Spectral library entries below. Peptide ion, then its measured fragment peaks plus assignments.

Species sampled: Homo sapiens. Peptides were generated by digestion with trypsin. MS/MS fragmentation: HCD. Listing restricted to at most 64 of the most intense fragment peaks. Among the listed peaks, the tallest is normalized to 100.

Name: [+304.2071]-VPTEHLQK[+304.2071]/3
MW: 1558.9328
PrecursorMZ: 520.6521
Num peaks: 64
110.066 3
110.071 100 Imm-H
120.081 5
136.076 8
144.078 2
155.081 6
175.119 8
207.124 2
221.103 3
227.750 4
230.171 8
232.178 3
233.182 4
235.119 3
249.098 3
251.150 4 int(HL)
305.216 14 tag ion
318.208 3
323.205 4
323.227 12
358.207 2
369.264 2
376.253 3
376.289 4 a1
378.269 4
378.583 3
388.290 7
404.284 19 b1
406.264 2
413.259 3
418.300 3
433.275 3
433.716 2
434.259 7
434.746 7 b5++
435.255 3
443.607 3
450.276 3
451.322 31 y1
472.779 3
476.279 5
489.339 2
490.328 9
506.811 5
508.342 10
509.273 4
513.313 4
538.354 11
548.280 3
548.379 6
558.857 5
562.352 4 y2-NH3
578.837 4 y7++
579.380 10 y2
584.373 2 b3-H2O
599.302 2
602.386 3 b3
622.886 3
635.407 9
645.398 6
692.462 6 y3
702.938 3
731.427 18 b4
879.471 3
Assignment confidence: very strong

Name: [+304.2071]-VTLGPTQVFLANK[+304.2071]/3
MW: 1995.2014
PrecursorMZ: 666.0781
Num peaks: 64
110.071 26
120.081 49 Imm-F
136.076 25
143.118 19
155.081 12
155.162 15
159.091 37
161.186 11
162.181 15
171.113 19
175.119 19
181.097 16
186.087 12
200.139 21
228.134 30
230.171 22
233.181 12
238.118 19
305.215 30 tag ion
327.166 14 int(PTQ)
348.207 12
388.289 20
404.284 22 b1
419.260 13
428.268 21
433.274 12
436.780 12
437.279 13
440.747 22
451.321 100 y1
454.764 15
479.353 30
492.296 12
492.799 13
505.332 28 b2
522.359 22
533.327 18
550.390 38
565.364 35 y2
580.362 17
582.320 47
610.354 33
618.416 48 b3
633.390 15
636.400 44 y3
650.418 23
661.422 18
675.437 93 b4
678.449 30
695.404 48
719.405 26
723.439 28
749.485 26 y4
777.516 14
823.461 34
851.497 20
873.538 13 b6
874.490 14
880.485 53
908.517 41
932.518 12
1001.595 18 b7
1049.534 14
1107.615 14
Assignment confidence: very strong